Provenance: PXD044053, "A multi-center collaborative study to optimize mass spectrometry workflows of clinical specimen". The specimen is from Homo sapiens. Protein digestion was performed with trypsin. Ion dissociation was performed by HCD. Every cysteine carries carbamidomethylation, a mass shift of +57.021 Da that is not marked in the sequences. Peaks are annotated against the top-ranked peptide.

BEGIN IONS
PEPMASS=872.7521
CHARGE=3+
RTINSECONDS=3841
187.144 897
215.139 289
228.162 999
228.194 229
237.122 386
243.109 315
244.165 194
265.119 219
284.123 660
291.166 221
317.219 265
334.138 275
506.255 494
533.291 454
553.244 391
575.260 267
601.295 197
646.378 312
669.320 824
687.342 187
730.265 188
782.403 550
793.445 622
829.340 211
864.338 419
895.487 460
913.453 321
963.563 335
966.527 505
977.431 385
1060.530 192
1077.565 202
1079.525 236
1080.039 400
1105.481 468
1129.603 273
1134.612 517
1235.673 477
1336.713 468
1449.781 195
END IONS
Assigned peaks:
237.122 → a2
265.119 → b2
291.166 → y3
334.138 → b3-H2O
506.255 → y5
669.320 → y6
782.403 → y7
895.487 → y8
966.527 → y9
Best hit: TYSVSVVETDYDQYALLYSQGSK (90%)
PTMs: none | Molecular formula: C117H174N26O42 | Explained intensity: 25% | Cleavages seen: 7 of 22 | Source protein: Prostaglandin-H2 D-isomerase (PTGDS, P41222) | Species: Homo sapiens | Stretches of unproven order: T1-Y2, S3-Y14, S19-Q20, G21-K23